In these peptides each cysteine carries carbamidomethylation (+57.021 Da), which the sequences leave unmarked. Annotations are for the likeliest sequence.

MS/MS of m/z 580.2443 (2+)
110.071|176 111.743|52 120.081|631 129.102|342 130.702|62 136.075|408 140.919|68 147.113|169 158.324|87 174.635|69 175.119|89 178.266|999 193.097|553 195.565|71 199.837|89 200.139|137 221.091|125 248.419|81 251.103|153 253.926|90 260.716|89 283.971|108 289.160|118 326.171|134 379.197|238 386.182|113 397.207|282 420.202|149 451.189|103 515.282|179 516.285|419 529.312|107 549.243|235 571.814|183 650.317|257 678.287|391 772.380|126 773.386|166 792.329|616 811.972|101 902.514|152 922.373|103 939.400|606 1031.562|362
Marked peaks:
y1: 175.119
y2: 289.160
y3: 420.202
y4: 549.243
y5: 678.287
y6: 792.329
y7: 939.400
b2: 221.091
y7-NH3: 922.373
a2: 193.097
imm(F): 120.081
imm(Y): 136.075
Best candidate: GYFNEEMNR - very high, 99%
Chemical formula: C49H70N14O17S
Precursor error: -2.0 ppm
Matched intensity: 41%
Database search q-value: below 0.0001
Source protein: Plectin (PLEC, A0A8I5N612)
Protein positions: 3611-3619
Measured neutral mass: 1158.474 Da

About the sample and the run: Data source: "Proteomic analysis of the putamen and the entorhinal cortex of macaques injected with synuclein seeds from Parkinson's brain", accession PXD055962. The enzyme used for digestion was trypsin. Which instrument and fragmentation? Orbitrap Fusion Lumos and HCD.